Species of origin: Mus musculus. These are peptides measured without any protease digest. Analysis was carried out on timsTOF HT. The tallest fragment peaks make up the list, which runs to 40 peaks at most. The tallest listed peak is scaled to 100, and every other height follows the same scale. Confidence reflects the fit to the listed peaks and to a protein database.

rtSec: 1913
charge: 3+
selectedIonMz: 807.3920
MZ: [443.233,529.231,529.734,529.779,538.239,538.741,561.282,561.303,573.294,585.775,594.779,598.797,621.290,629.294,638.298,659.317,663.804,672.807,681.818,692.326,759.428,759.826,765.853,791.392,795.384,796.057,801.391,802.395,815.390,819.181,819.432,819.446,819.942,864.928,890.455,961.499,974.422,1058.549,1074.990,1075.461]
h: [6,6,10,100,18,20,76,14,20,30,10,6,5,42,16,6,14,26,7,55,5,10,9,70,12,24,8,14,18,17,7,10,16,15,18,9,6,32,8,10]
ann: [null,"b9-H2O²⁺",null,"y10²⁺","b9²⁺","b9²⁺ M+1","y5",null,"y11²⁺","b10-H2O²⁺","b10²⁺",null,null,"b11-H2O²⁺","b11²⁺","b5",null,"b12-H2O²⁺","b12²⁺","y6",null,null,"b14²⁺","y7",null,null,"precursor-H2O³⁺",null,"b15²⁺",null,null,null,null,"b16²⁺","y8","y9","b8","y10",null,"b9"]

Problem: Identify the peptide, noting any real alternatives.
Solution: SQWKEEDATLSSPAVVMPTMGR [99%]

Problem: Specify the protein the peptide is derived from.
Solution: Methylmalonate-semialdehyde/malonate-semialdehyde dehydrogenase [acylating], mitochondrial (Aldh6a1, Q9EQ20), residues 514 to 535.

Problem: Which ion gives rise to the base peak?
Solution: The annotation at m/z 529.779 is y10²⁺, which stands for the last 10 residues (PAVVMPTMGR), charge 2+.

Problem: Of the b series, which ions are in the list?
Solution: b5, b8, b9, b10, b11, b12, b14, b15 and b16.

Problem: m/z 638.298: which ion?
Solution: The ion b11²⁺ accounts for m/z 638.298: the first 11 residues (SQWKEEDATLS), charge 2+.